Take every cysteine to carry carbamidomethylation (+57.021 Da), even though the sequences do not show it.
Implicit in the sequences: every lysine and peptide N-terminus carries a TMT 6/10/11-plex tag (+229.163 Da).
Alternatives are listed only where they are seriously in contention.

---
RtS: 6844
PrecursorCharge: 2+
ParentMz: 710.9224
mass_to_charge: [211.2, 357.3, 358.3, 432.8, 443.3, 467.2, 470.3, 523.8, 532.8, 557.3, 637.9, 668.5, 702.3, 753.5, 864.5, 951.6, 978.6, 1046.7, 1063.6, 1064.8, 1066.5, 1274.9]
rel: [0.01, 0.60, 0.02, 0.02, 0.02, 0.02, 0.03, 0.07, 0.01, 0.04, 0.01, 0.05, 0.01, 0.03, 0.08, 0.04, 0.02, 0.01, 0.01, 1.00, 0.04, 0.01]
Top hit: AAAPQPVSIPIQ
Conf.: firm, 99%
Chemical formula: C62[13C]4H110N15[15N]O18
Calculated mass: 1419.8289 Da
Bond coverage: 5 of 11
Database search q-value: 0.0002
Protein match: SHSP domain-containing protein (PAPYR_8866, A0ABQ8U9Q4)
Residues: 282-293
Taxon: Paratrimastix pyriformis
Measured neutral mass: 1419.830 Da
Fragment matches: 357.3 y3, 470.3 y4, 557.3 y5, 753.5 y7, 443.3 b3, 668.5 b5, 951.6 b8, 1064.8 b9, 1046.7 b9-H2O, 358.3 y3 M+1

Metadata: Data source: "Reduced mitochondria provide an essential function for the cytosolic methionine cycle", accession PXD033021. Sample: Paratrimastix pyriformis. Sample conditions: material: cells; tmt channels: differential centrifugation subcellular fractions (LOPIT). Protein cleavage by trypsin. The instrument in this experiment was Orbitrap Fusion; ions were fragmented by CID. Low-resolution MS/MS; allow 0.5 m/z on fragment masses.